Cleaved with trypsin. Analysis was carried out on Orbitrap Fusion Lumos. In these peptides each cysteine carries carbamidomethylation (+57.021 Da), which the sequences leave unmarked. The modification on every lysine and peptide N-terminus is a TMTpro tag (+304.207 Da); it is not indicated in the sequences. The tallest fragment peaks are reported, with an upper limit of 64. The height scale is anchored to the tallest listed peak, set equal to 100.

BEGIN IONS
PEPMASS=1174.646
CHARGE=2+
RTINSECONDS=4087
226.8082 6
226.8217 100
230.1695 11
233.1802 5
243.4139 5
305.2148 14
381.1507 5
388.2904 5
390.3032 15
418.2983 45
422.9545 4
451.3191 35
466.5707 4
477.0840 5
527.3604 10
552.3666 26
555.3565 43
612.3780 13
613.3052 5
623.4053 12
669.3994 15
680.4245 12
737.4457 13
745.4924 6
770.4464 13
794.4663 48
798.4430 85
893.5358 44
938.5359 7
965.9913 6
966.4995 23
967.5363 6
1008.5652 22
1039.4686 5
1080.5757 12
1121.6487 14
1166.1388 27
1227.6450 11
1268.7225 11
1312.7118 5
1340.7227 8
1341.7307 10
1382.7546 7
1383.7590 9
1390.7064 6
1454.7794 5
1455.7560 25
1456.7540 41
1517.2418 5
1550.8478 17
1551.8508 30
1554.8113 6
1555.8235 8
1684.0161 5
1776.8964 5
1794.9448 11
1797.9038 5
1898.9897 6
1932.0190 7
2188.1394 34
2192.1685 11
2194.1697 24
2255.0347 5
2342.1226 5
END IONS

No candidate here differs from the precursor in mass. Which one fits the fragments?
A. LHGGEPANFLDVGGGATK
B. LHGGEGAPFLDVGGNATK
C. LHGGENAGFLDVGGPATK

Option: A; peptide: LHGGEPANFLDVGGGATK. b and y ions with a match: 23 for A, 13 for B and 10 for C.

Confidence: confident, 99%
Identified fragments:
  305.2148 cleaved tag
  381.1507 int. HGGE
  390.3032 a1
  418.2983 b1
  451.3191 y1
  527.3604 a2
  552.3666 y2
  555.3565 b2
  612.3780 b3
  623.4053 y3
  669.3994 b4
  680.4245 y4
  737.4457 y5
  770.4464 a5
  794.4663 y6
  798.4430 b5
  893.5358 y7
  965.9913 y17²⁺
  1008.5652 y8
  1080.5757 b8
  1121.6487 y9
  1166.1388 prec-NH3²⁺
  1227.6450 b9
  1268.7225 y10
  1340.7227 b10
  1341.7307 b10 isotope
  1382.7546 y11
  1383.7590 y11 isotope
  1455.7560 b11
  1456.7540 b11 isotope
  1550.8478 y13
  1551.8508 y13 isotope
  1554.8113 b12
  1555.8235 b12 isotope
  1776.8964 y16-NH3